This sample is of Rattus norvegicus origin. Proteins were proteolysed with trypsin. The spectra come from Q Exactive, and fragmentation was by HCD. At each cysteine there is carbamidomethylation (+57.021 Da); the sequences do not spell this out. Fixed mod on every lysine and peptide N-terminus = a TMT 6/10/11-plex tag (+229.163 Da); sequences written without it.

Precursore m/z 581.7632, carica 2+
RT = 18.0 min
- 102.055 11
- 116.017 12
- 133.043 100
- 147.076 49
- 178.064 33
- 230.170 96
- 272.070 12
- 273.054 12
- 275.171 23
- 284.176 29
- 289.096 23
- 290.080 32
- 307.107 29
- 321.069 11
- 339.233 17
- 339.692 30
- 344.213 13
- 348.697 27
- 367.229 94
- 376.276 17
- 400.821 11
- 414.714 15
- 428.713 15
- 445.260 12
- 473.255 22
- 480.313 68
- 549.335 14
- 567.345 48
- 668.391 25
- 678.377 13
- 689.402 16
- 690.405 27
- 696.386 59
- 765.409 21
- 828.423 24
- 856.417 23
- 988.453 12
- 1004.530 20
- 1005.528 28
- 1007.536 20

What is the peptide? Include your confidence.
HLSECCQ
Est. probability: 0.99
Could also be: none found

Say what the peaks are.
133.043 [immonium C(cam)] | 230.170 [cleaved tag] | 367.229 [b1] | 480.313 [b2] | 696.386 [b4] | 147.076 [y1] | 567.345 [b3] | 290.080 [y2-NH3] | 339.692 [b4-H2O++] | 307.107 [y2] | 348.697 [b4++] | 668.391 [a4] | 828.423 [a5] | 289.096 [y2-H2O] | 856.417 [b5] | 339.233 [a1] | 428.713 [b5++] | 549.335 [b3-H2O] | 678.377 [b4-H2O] | 102.055 [immonium E] | 321.069 [internal CC]

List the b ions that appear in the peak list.
b1, b2, b3, b4 and b5.

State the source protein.
TNFAIP3-interacting protein 2 (Tnip2, A6IK30), residues 424 to 430.